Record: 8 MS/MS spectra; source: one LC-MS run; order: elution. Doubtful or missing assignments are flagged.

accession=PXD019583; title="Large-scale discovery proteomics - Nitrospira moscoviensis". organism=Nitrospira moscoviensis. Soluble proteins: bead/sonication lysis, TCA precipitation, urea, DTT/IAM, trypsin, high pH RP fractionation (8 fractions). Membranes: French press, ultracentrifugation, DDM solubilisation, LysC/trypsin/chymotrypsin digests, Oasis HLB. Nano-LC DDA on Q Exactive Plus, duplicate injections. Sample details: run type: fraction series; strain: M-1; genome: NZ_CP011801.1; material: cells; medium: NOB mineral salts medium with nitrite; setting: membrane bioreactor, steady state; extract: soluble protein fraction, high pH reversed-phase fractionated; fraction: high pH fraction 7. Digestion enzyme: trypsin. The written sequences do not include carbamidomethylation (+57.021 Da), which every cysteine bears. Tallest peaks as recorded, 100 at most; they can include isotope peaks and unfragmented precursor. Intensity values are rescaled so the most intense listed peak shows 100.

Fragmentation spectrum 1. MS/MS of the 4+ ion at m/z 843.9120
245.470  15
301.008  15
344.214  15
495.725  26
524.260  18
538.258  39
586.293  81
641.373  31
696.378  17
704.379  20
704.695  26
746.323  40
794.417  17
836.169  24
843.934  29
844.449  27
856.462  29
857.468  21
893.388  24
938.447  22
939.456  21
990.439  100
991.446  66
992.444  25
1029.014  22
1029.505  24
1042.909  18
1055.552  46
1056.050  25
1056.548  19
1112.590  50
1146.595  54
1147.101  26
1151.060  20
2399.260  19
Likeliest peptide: N(deam)GRPHEFVHLQPARPISTALCPFCPGQER 0.75
Measured neutral mass: 3371.619 Da
Assignments:
495.73 y_8^2
538.26 b_9^2
586.29 y_5
746.32 y_6
893.39 y_7
938.45 b_8
939.46 b_8 isotope
990.44 y_8
991.45 y_8 isotope
992.44 y_8 2nd isotope
1029.01 y_18^2
1055.55 b_19^2
1056.05 b_19^2 isotope
1056.55 b_19^2 2nd isotope

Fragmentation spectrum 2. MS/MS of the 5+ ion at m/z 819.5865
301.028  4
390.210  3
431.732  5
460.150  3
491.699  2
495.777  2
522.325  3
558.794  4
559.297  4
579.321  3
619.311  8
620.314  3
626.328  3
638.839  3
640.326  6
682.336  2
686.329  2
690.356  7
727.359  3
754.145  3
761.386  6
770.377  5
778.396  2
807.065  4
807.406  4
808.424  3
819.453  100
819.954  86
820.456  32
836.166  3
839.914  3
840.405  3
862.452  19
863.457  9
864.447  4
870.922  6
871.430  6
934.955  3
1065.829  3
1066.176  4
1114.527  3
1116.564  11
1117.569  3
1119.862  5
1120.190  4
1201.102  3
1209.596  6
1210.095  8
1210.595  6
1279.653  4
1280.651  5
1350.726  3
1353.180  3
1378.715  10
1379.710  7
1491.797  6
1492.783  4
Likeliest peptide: GASNM(ox)FLYDSSAETGKPLTTHQWYDGTQKPWEFKR at M+1 0.55
Measured neutral mass: 4092.896 Da (M+1 peak)
Assignments:
431.73 y_6^2
460.15 b_5-17
495.78 y_7^2
579.32 y_4
638.84 y_10^2
862.45 y_6
863.46 y_6 isotope
870.92 y_13^2
871.43 y_13^2 isotope
934.96 y_14^2
1209.60 y_19^2
1210.10 y_19^2 isotope
1210.60 y_19^2 2nd isotope

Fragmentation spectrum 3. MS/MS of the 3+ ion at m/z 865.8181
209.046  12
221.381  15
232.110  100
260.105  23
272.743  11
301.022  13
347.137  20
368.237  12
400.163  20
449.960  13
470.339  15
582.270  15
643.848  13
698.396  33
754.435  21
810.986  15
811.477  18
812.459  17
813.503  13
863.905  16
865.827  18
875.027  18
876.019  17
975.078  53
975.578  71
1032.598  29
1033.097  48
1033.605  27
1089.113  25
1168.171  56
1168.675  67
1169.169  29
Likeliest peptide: CVSALDSLKLIPEQQVGVNIVRR at M+1 0.90
Cleavages seen: 8 of 22
Measured neutral mass: 2594.432 Da (M+1 peak)
Residues the ladder does not order: C1-V2, A4-L5, S7-L8, I11-V16, G17-R23
Assignments:
232.11 a_2
260.11 b_2
347.14 b_3
400.16 b_4-18
754.44 y_13^2
810.99 y_14^2
813.50 y_7
875.03 y_15^2
975.08 y_17^2
975.58 y_17^2 isotope
1032.60 y_18^2
1033.10 y_18^2 isotope
1033.61 y_18^2 2nd isotope
1168.17 y_21^2
1168.68 y_21^2 isotope
1169.17 y_21^2 2nd isotope

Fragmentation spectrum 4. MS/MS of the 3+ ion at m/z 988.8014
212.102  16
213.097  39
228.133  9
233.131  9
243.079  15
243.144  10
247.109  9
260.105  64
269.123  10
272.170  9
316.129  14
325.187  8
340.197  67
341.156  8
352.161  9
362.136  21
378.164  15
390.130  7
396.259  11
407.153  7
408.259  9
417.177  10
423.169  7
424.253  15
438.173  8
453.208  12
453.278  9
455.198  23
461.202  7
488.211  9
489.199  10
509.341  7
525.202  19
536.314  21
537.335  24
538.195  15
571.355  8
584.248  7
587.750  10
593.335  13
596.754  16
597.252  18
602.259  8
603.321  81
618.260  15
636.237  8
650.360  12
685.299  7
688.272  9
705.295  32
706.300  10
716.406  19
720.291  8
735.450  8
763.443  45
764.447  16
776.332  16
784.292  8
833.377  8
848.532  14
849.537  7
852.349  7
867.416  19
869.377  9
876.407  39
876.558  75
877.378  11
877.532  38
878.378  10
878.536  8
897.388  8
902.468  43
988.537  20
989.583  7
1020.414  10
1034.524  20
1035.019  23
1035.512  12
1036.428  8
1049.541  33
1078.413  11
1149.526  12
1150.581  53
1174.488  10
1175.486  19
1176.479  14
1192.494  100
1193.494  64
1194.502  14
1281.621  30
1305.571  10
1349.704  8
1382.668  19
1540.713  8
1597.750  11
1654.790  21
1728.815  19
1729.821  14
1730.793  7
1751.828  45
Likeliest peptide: MQYDVM(ox)IPGGKPVGGLIPW(diox)TASYNQGH 0.90
Precursor error: -4.1 ppm
Cleavages seen: 15 of 26
Measured neutral mass: 2963.382 Da
Residues the ladder does not order: M1-Q2, V5-M6, P8-K11, P12-L16, P18-W19, G26-H27
Assignments:
212.10 int(PGG)
213.10 y_2
228.13 int(GGL)
243.08 b_2-17
243.14 int(GGK)
260.11 b_2
325.19 int(IPGG)
340.20 int(PGGK)
341.16 y_3
362.14 int(DVM(ox))
378.16 int(YDV)
407.15 int(QYD)
417.18 int(PW(diox)T)
423.17 b_3
424.25 int(PVGGL)
438.17 y_4-17
455.20 y_4
488.21 int(PW(diox)TA)
525.20 int(YDVM(ox))
536.31 int(PGGKPV)
537.34 int(PVGGLI)
538.20 b_4
587.75 y_10-18^2
596.75 y_10^2
597.25 y_10^2 isotope
618.26 y_5
688.27 y_6-17
705.30 y_6
706.30 y_6 isotope
776.33 y_7
784.29 b_6
877.38 y_8
878.38 y_8 isotope
897.39 b_7
1034.52 y_20^2
1035.02 y_20^2 isotope
1035.51 y_20^2 2nd isotope
1078.41 y_9-17
1174.49 y_10-18
1175.49 y_10-17
1192.49 y_10
1193.49 y_10 isotope
1194.50 y_10 2nd isotope
1305.57 y_11
1728.82 y_16
1729.82 y_16 isotope

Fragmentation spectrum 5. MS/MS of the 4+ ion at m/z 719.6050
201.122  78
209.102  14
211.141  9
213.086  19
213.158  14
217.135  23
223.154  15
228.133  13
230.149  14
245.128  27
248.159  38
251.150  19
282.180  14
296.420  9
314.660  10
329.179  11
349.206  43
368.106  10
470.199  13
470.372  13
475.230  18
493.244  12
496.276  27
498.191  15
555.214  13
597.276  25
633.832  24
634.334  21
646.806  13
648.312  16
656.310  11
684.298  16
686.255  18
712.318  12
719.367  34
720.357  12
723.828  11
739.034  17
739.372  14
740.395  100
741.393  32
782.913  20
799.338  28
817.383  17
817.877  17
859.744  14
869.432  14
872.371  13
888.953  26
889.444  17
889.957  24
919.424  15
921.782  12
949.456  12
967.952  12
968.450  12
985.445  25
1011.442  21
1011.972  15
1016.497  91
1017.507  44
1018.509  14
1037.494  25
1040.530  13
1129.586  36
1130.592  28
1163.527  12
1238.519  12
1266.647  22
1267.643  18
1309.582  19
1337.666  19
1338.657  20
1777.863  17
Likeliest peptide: LSVSDTGHGMLPDVQAHIFEPFFTTK at M+1 0.98
Cleavages seen: 14 of 25
Measured neutral mass: 2874.391 Da (M+1 peak)
Residues the ladder does not order: L1-S2, V3-G7, H8-M10, P12-D13, V14-Q15, P21-F22, T25-K26
Assignments:
201.12 b_2
209.10 int(AH)
211.14 int(LP)
213.09 int(PD)
217.14 int(ML-28)
223.15 int(HI-28)
228.13 int(VQ)
230.15 y_2-18
245.13 int(ML)
248.16 y_2
251.15 int(HI)
282.18 b_3-18
349.21 y_3
493.24 int(PFFT)
496.28 y_4
633.83 y_10^2
634.33 y_10^2 isotope
646.81 b_13-18^2
739.03 y_19^3
739.37 y_19^3 isotope
740.40 y_6
741.39 y_6 isotope
782.91 y_13^2
869.43 y_7
888.95 y_15^2
985.45 b_10
1016.50 y_8
1017.51 y_8 isotope
1018.51 y_8 2nd isotope
1129.59 y_9
1130.59 y_9 isotope
1266.65 y_10
1267.64 y_10 isotope
1337.67 y_11

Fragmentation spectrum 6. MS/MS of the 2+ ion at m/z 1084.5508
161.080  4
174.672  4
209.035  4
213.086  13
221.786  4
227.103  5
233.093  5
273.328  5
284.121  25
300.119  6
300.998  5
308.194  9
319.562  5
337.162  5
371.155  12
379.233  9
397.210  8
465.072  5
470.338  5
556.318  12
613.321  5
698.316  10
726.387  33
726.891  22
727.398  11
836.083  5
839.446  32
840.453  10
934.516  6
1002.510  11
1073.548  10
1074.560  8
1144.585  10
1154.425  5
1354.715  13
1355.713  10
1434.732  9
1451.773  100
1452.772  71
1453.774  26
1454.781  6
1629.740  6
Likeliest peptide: TMSPDALPPLAAYPWPGNIR at M+1 0.90
Cleavages seen: 8 of 19
Measured neutral mass: 2167.087 Da (M+1 peak)
Residues the ladder does not order: T1-M2, S3-L7, P9-L10, P14-W15, P16-R20
Assignments:
213.09 int(PD)
233.09 b_2
284.12 int(PDA)
300.12 int(SPD)
308.19 int(LPP)
371.16 int(SPDA)
379.23 int(ALPP)
556.32 y_5
698.32 b_7-18
726.39 y_13^2
726.89 y_13^2 isotope
727.40 y_13^2 2nd isotope
839.45 y_7
840.45 y_7 isotope
1002.51 y_8
1073.55 y_9
1074.56 y_9 isotope
1144.59 y_10
1354.72 y_12
1355.71 y_12 isotope
1451.77 y_13
1452.77 y_13 isotope
1453.77 y_13 2nd isotope
1454.78 y_13 3rd isotope

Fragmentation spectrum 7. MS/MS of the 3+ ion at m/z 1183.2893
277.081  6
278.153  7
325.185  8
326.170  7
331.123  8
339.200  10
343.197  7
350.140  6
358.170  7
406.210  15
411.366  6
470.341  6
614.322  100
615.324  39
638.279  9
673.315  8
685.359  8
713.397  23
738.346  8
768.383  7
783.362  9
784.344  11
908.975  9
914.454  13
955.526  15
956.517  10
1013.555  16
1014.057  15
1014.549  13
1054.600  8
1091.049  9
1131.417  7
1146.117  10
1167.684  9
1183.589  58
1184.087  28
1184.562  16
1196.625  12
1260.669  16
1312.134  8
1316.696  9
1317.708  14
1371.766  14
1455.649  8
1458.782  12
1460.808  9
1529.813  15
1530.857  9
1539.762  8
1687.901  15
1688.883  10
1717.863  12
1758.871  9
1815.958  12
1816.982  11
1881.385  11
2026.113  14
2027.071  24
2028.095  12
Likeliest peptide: IQTQTDNIIQTYTPIGASAASGFLVNKVPLGDGR at M+2 0.90
Cleavages seen: 13 of 33
Measured neutral mass: 3546.846 Da (M+2 peak)
Residues the ladder does not order: I1-T3, Q4-I8, I9-T13, P14-I15, G16-A17, S18-A19, G22-F23, N26-K27, P29-R34
Assignments:
325.19 b_3-18
326.17 b_3-17
331.12 int(TDN)
339.20 int(PIGA)
343.20 b_3
358.17 int(QTQ)
614.32 y_6
615.32 y_6 isotope
713.40 y_7
783.36 b_7-18
784.34 b_7-17
914.45 b_8
955.53 y_9
956.52 y_20-17^2
1013.56 y_21^2
1014.06 y_21^2 isotope
1054.60 y_10
1167.68 y_11
1316.70 y_26^2
1371.77 y_13
1458.78 y_14
1529.81 y_15
1687.90 y_17
1815.96 y_19
2026.11 y_21

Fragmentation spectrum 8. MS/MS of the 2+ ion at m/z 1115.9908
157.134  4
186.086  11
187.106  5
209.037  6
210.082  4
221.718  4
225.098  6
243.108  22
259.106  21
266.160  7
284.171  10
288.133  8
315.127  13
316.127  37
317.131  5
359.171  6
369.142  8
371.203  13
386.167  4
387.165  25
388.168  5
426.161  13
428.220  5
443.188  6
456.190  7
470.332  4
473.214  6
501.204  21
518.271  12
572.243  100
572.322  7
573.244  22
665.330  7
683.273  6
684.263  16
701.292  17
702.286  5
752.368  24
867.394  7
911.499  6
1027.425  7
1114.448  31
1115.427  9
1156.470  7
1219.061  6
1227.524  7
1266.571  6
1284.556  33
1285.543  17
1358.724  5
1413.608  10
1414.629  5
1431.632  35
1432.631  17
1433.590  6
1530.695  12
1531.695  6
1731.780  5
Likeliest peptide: FQ(-nh3)GANAEVFGISCDSFFSHK 0.75
Measured neutral mass: 2229.967 Da
Assignments:
186.09 int(AN)
225.10 int(SH)
243.11 int(GAN)
259.11 b_2
266.16 y_2-18
284.17 y_2
288.13 a_3
315.13 int(NAE)
316.13 b_3
317.13 b_3 isotope
359.17 a_4
371.20 y_3
386.17 int(ANAE)
387.17 b_4
388.17 b_4 isotope
473.21 a_5
501.20 b_5
518.27 y_4
572.24 b_6
573.24 b_6 isotope
665.33 y_5
683.27 b_7-18
684.26 b_7-17
701.29 b_7
752.37 y_6
867.39 y_7
1027.43 y_8
1227.52 y_10
1284.56 y_11
1413.61 y_12-18
1431.63 y_12
1432.63 y_12 isotope
1530.70 y_13
1531.70 y_13 isotope